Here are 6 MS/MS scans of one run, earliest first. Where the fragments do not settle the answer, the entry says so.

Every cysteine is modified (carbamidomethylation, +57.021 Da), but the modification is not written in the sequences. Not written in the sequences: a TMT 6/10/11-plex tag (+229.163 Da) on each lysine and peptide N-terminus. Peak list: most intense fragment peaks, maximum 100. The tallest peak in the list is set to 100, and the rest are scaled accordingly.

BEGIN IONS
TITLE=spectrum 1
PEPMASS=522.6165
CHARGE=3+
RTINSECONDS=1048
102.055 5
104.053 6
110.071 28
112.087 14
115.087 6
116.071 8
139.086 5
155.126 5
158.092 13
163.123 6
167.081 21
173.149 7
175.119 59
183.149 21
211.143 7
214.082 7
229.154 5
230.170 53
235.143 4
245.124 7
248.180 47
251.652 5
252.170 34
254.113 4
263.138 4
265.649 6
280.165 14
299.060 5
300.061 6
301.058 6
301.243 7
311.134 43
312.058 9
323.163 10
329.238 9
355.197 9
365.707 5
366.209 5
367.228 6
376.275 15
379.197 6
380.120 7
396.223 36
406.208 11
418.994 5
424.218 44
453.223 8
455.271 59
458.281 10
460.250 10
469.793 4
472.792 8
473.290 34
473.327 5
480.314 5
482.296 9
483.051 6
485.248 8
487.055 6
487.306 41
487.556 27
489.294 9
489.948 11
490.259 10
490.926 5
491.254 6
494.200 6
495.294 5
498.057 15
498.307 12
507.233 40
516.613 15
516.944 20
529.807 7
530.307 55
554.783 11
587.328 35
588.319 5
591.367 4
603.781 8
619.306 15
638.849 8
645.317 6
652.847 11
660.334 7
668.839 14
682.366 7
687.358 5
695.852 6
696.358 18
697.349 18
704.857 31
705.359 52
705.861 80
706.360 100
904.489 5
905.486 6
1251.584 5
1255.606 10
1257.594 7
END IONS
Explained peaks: y1 = 175.12 | y4 = 507.23 | y6^2 = 490.26 | y7^2 = 554.78 | y8^2 = 619.31 | b1 = 329.24 | b2 = 458.28 | b3 = 587.33 | b4^2 = 472.79 | b5^2 = 530.31 | b7^2 = 652.85 | b8^2 = 696.36 | y1-NH3 = 158.09 | y2-NH3 = 245.12 | b8-H2O^2 = 687.36 | a1 = 301.24 | prec-H2O^3 = 516.61 | prec-NH3^3 = 516.94 | imm. E = 102.06 | imm. M = 104.05 | imm. R-NH3 = 112.09 | intact tag = 230.17
Possible identities:
- VEEKDNMSR (0.99)
PTMs: only the fixed ones
Precursor error: -0.5 ppm
Share of listed intensity explained: 27%
Source protein: Transducin-like enhancer protein 3-B (tle3b, O13168)

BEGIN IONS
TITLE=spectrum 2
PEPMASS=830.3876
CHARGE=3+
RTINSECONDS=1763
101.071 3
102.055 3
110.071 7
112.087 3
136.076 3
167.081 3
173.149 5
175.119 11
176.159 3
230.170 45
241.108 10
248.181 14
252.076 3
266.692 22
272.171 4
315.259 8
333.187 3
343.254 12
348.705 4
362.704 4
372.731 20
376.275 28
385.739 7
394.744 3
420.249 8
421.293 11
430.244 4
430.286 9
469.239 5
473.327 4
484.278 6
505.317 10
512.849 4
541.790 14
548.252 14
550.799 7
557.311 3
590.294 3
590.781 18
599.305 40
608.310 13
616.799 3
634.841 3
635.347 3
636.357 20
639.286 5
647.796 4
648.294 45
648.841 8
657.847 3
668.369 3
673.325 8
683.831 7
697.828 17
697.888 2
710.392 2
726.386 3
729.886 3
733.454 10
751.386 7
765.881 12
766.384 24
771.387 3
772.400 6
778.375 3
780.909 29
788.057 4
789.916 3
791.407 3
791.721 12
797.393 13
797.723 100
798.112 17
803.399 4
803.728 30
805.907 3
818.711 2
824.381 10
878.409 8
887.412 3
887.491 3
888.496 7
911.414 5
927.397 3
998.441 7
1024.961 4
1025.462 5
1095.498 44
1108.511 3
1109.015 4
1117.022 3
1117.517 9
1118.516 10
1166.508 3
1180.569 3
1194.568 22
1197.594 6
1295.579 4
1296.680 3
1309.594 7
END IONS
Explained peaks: y1 = 376.28 | y2 = 505.32 | y3 = 636.36 | y4 = 751.39 | y5 = 911.41 | y6 = 998.44 | y7 = 1095.50 | y7^2 = 548.25 | y8 = 1194.57 | y9 = 1309.59 | b1 = 343.25 | b2 = 430.29 | b5^2 = 385.74 | b6^2 = 469.24 | b8^2 = 590.78 | b9 = 1295.58 | b9^2 = 648.29 | b10^2 = 697.83 | b14^2 = 927.40 | y16-H3PO4^2 = 1024.96 | b6-H3PO4^2 = 420.25 | b7-H3PO4^2 = 484.28 | b8-H3PO4^2 = 541.79 | b9-H3PO4 = 1197.59 | b9-H3PO4^2 = 599.31 | b9-H2O^2 = 639.29 | b10-H3PO4 = 1296.68 | b10-H3PO4^2 = 648.84 | b14-H3PO4^2 = 878.41 | a1 = 315.26 | prec-H3PO4^3 = 797.72 | prec-H2O^3 = 824.38 | imm. Q = 101.07 | imm. E = 102.06 | imm. R-NH3 = 112.09 | intact tag = 230.17 | y16-H3PO4^2 isotope = 1025.46
Possible identities:
- ISPSRS(ph)QDDVPSCDMEK (0.90)
- ISPS(ph)RSQDDVPSCDMEK (0.05)
These differ only in where the modification sits.
PTMs: phosphorylation on S6
Precursor error: +1.2 ppm
Share of listed intensity explained: 56%
Source protein: Transmembrane protein 119b precursor (tmem119b, A3KNM6)

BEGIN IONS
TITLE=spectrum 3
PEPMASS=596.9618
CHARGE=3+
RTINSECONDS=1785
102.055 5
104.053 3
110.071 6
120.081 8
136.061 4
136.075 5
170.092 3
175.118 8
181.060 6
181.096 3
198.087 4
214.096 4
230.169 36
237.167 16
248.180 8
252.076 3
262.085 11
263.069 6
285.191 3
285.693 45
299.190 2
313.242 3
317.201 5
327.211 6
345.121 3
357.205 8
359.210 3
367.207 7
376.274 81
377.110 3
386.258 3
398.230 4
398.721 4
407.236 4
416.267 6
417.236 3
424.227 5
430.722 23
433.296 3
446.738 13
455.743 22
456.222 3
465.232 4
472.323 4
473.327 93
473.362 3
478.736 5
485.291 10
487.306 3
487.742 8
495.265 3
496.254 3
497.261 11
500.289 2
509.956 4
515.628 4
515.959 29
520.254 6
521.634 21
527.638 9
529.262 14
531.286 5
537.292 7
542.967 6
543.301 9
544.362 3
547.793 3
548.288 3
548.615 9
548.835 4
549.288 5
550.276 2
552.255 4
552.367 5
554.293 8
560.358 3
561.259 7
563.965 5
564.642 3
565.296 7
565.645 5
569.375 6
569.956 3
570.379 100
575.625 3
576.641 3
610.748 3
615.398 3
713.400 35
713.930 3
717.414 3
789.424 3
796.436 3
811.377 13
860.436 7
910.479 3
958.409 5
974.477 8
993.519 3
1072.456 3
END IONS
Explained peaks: y1 = 376.27 | y2 = 473.33 | y2^2 = 237.17 | y3 = 570.38 | y3^2 = 285.69 | y4 = 717.41 | y4^2 = 359.21 | b1 = 317.20 | b2 = 416.27 | b5 = 811.38 | b6 = 958.41 | b7 = 1072.46 | y3-H2O = 552.37 | y4-CH4SO^2 = 327.21 | b3-H3PO4 = 485.29 | b5-H3PO4 = 713.40 | b6-H3PO4 = 860.44 | b7-H3PO4 = 974.48 | prec-CH4SO^3 = 575.63 | internal M(ox)N = 262.09 | internal DM(ox) = 263.07 | internal DM(ox)N = 377.11 | imm. M = 104.05 | intact tag = 230.17
Possible identities:
- SVS(ph)LDM(ox)NM(ox)PPK (0.99)
PTMs: phosphorylation on S3, oxidation on M6 and oxidation on M8
Precursor error: +1.7 ppm
Share of listed intensity explained: 53%
Source protein: Nuclear receptor coactivator 2 (ncoa2, Q98TW1)

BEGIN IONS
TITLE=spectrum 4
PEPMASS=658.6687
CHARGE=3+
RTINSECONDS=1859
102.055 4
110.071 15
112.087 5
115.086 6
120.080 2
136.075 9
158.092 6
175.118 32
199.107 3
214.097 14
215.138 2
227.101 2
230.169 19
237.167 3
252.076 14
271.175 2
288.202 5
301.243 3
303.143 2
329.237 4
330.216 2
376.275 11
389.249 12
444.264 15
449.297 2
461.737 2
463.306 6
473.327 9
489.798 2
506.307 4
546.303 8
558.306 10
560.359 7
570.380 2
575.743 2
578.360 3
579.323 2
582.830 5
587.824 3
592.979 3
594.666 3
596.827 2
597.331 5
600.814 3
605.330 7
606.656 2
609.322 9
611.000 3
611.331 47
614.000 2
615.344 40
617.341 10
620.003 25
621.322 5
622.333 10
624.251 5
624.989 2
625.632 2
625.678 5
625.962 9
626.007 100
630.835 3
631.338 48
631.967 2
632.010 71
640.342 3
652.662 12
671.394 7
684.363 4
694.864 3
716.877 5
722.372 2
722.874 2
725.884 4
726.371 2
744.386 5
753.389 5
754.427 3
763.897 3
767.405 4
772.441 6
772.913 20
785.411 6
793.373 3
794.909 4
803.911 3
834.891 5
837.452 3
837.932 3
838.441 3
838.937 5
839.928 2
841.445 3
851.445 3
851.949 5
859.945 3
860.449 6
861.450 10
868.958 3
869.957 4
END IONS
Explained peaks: y1 = 175.12 | y2 = 288.20 | y3 = 389.25 | y5 = 615.34 | b1 = 329.24 | b2 = 444.26 | b3 = 558.31 | b4 = 671.39 | b5 = 772.44 | b7^2 = 546.30 | b8^2 = 596.83 | b11^2 = 793.37 | y1-NH3 = 158.09 | y2-NH3 = 271.18 | y5-H2O = 597.33 | y6-H3PO4 = 684.36 | y7-H3PO4 = 785.41 | y12-H3PO4^2 = 716.88 | b5-H2O = 754.43 | b8-H2O^2 = 587.82 | b9-H3PO4^2 = 631.34 | b11-H3PO4^2 = 744.39 | b12-H3PO4^2 = 794.91 | b12-H2O^2 = 834.89 | b13-H3PO4^2 = 851.45 | a1 = 301.24 | prec-H3PO4^3 = 626.01 | prec-H2O^3 = 652.66 | internal PE-CO = 199.11 | internal LT = 215.14 | internal PE = 227.10 | imm. E = 102.06 | imm. R-NH3 = 112.09 | imm. Y = 136.08 | intact tag = 230.17 | b13-H3PO4^2 isotope = 851.95
Possible identities:
- VDNLTYRTS(ph)PETLR (0.98)
PTMs: phosphorylation on S9
Precursor error: +1.0 ppm
Share of listed intensity explained: 48%

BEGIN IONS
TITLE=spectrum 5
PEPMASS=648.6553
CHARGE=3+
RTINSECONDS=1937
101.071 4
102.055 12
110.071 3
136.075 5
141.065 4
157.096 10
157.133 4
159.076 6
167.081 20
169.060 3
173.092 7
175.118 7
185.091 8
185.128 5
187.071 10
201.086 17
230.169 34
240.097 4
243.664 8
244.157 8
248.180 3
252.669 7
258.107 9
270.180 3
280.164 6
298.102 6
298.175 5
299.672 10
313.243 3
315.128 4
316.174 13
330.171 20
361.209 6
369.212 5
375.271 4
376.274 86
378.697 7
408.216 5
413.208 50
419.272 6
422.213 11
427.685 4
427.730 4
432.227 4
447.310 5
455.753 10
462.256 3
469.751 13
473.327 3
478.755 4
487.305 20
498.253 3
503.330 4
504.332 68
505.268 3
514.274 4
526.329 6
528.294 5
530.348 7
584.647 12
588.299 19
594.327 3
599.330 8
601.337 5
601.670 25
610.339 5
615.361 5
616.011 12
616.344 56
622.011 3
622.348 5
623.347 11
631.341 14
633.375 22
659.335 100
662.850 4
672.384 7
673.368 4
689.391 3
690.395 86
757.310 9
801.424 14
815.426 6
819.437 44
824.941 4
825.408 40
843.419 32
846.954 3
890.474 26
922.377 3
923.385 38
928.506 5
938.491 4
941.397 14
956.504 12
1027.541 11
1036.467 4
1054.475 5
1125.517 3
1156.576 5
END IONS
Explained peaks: y1 = 376.27 | y2 = 504.33 | y2^2 = 252.67 | y3 = 633.38 | y4 = 690.40 | y5 = 819.44 | y6 = 890.47 | y9^2 = 594.33 | b1 = 361.21 | b2 = 462.26 | b5 = 757.31 | b7 = 941.40 | b8 = 1054.48 | b9 = 1125.52 | y2-NH3 = 487.31 | y2-NH3^2 = 244.16 | y3-H2O = 615.36 | y3-NH3 = 616.34 | y4-H2O = 672.38 | y4-NH3 = 673.37 | y5-H2O = 801.42 | b4-H3PO4 = 588.30 | b5-H3PO4 = 659.34 | b7-H3PO4 = 843.42 | b7-H2O = 923.39 | b8-H3PO4 = 956.50 | b8-H2O = 1036.47 | b9-H3PO4 = 1027.54 | b10-H3PO4 = 1156.58 | internal TG-H2O = 141.07 | internal PS-CO = 157.10 | internal LA-CO = 157.13 | internal TG = 159.08 | internal PS-H2O = 167.08 | internal EG-H2O = 169.06 | internal AE-CO = 173.09 | internal PS = 185.09 | internal LA = 185.13 | internal EG = 187.07 | internal AE = 201.09 | internal EQ-H2O = 240.10 | internal EQ = 258.11 | internal PSL-H2O = 280.16 | internal PSL = 298.18 | internal GEQ = 315.13 | internal APSL = 369.21 | internal PSLAE = 498.25 | imm. Q = 101.07 | imm. E = 102.06 | intact tag = 230.17
Possible identities:
- MTGS(ph)APSLAEGEQK (0.99)
PTMs: phosphorylation on S4
Precursor error: -1.9 ppm
Share of listed intensity explained: 69%
Source protein: PPFIA-binding protein 1a (ppfibp1a, A0A0J9YJ57)

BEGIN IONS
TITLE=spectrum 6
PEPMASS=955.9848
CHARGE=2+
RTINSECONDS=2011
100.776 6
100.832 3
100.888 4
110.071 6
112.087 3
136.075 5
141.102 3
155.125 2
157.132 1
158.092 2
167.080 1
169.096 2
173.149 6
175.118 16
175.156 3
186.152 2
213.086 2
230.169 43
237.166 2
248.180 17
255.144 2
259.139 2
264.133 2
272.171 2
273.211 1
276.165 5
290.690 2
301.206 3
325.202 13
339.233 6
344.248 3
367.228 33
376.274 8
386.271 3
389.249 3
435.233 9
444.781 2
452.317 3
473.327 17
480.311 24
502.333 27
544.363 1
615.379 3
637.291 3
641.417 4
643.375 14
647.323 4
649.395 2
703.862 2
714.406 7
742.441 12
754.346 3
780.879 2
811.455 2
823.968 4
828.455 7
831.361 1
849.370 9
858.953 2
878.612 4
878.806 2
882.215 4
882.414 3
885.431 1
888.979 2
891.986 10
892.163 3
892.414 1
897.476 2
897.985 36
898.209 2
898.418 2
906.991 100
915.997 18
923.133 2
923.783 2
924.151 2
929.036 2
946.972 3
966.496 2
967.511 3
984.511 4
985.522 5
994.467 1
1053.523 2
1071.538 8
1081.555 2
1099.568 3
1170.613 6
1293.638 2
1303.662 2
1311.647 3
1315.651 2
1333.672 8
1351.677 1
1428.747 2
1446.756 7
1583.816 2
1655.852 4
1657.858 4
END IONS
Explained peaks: y1 = 175.12 | y2 = 276.17 | y3 = 389.25 | y4 = 502.33 | y6 = 714.41 | y7 = 828.46 | b1 = 367.23 | b2 = 480.31 | b3 = 643.38 | b4 = 742.44 | y1-NH3 = 158.09 | y2-NH3 = 259.14 | y8-H3PO4 = 897.48 | y9-H3PO4 = 984.51 | y10-H3PO4 = 1071.54 | y11-H3PO4 = 1170.61 | y12-H3PO4 = 1333.67 | y13-H3PO4 = 1446.76 | b7-H3PO4 = 985.52 | b8-H3PO4 = 1099.57 | b10-H3PO4 = 1311.65 | a1 = 339.23 | a2 = 452.32 | a3 = 615.38 | prec-H3PO4^2 = 906.99 | prec-H2O^2 = 946.97 | internal PD = 213.09 | imm. H = 110.07 | imm. R-NH3 = 112.09 | imm. Y = 136.08 | intact tag = 230.17
Possible identities:
- HLYVSSS(ph)NPDLITR (0.80)
- HLYVSS(ph)SNPDLITR (0.10)
- HLYVS(ph)SSNPDLITR (0.05)
These differ only in where the modification sits.
Source protein: protein-tyrosine-phosphatase (ptpn21, A0A286YBL8)

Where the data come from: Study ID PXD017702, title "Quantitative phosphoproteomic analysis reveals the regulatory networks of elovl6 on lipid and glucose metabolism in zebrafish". Sample origin: Danio rerio. The study asks how loss of the fatty acid elongase elovl6 rewires lipid and glucose metabolism in zebrafish liver. Livers of wild-type and elovl6 knockout fish (three fish pooled per sample, three samples per genotype) were analysed by transcriptomics, TMT proteomics and TMT phosphoproteomics. These runs are high-pH fractions of one TMT-labelled, phosphopeptide-enriched pool holding both genotypes. Sample conditions: material: liver; extract: IMAC phosphopeptide enrichment; tmt mix: wild type and elovl6 knockout livers. The peptides come from proteins digested with trypsin. The peptide ions were fragmented by HCD; the mass spectrometer was Q Exactive Plus.